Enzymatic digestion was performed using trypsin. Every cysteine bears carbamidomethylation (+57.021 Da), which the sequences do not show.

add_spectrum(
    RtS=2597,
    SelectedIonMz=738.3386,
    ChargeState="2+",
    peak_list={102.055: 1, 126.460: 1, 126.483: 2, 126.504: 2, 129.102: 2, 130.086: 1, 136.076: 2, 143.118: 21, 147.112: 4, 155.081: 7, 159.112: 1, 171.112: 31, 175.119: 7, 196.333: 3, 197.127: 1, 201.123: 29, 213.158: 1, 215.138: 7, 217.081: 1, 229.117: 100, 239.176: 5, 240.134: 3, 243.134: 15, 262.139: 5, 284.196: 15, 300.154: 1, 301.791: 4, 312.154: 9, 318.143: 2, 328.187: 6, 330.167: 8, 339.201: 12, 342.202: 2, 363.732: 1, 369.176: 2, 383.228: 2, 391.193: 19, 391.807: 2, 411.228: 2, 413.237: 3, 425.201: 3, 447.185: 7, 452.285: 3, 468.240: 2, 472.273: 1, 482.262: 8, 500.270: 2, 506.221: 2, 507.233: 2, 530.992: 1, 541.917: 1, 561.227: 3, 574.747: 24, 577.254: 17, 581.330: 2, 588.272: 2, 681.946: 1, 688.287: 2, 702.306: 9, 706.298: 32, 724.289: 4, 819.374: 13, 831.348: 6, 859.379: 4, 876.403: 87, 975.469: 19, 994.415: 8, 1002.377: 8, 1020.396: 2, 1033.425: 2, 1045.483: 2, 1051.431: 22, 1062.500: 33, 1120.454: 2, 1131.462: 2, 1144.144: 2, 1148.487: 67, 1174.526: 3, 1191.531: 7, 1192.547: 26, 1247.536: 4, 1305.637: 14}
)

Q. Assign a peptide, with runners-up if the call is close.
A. VEVPGYENYYDK
How sure: 0.99

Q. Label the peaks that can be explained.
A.
147.11	y1+
262.14	y2+
425.20	y3+
588.27	y4+
702.31	y5+
831.35	y6+
994.42	y7+
1051.43	y8+
1148.49	y9+
574.75	y9++
229.12	b2+
328.19	b3+
482.26	b5+
129.10	y1-H2O+
130.09	y1-NH3+
1033.43	y8-H2O+
1131.46	y9-NH3+
201.12	a2+
318.14	PGY internal
447.19	PGYE internal
561.23	PGYEN internal
724.29	PGYENY internal
102.06	Imm-E
136.08	Imm-Y
Probable co-eluting peptide: AVLESVGIEADSER (2+), giving b2+ 171.11, y1+ 175.12, b3+ 284.20, y3+ 391.19, b4+ 413.24, b5+ 500.27, y4+ 506.22, y5+ 577.25, y6+ 706.30, y8+ 876.40, y9+ 975.47, y10+ 1062.50